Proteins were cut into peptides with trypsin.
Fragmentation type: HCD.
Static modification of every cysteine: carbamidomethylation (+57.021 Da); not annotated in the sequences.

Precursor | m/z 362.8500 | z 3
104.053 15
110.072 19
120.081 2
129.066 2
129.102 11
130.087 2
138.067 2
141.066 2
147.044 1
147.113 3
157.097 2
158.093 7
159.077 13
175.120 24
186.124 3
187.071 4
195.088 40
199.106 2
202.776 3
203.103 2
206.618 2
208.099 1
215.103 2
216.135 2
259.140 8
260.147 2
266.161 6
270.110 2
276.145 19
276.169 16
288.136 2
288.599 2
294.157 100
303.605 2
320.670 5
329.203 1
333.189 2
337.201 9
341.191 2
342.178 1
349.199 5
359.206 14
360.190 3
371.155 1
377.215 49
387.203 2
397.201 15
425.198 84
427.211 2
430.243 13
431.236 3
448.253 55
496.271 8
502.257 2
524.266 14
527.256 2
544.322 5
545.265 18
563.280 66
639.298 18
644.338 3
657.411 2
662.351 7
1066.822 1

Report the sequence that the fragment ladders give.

In neutral form, the 3+ precursor at m/z 362.8500 has a mass of 1085.528 Da.

The y ladder begins at 19.018 (water plus a proton) and is read from the C-terminus:
y1 175.120: +156.102 = R
y2 276.169: +101.049 = T
y3 377.215: +101.046 = T
y4 448.253: +71.038 = A
y5 563.280: +115.027 = D
y6 662.351: +99.071 = V
MH+ exceeds the last y ion by 424.18, corresponding to an unresolved gap

b series, reading in from the N-terminus, initial value a proton (1.007):
b2 195.088: +194.081 = perhaps G + H (order unknown)
b3 294.157: +99.069 = V
b4 425.198: +131.041 = M
b5 524.266: +99.068 = V
b6 639.298: +115.032 = D

From these steps alone: {194.081}VMVDATTR.

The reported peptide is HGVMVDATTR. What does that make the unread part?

The gap of 194.081 is HG, calculated 194.080.
Total: 1085.529 Da calculated, 1085.528 Da from the precursor.

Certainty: confident
Peak identities:
- 104.05: imm. M
- 110.07: imm. H
- 129.10: GV-CO internal
- 157.10: GV internal
- 158.09: y_1-NH3
- 159.08: DA-CO internal
- 175.12: y_1
- 187.07: DA internal
- 195.09: b_2
- 203.10: TT internal
- 215.10: VD internal
- 259.14: y_2-NH3
- 266.16: a_3
- 276.15: b_3-H2O
- 276.17: y_2
- 294.16: b_3
- 359.21: y_3-H2O
- 360.19: y_3-NH3
- 377.22: y_3
- 397.20: y_7^2
- 425.20: b_4
- 430.24: y_4-H2O
- 448.25: y_4
- 496.27: a_5
- 524.27: b_5
- 545.27: y_5-H2O
- 563.28: y_5
- 639.30: b_6
- 644.34: y_6-H2O
- 662.35: y_6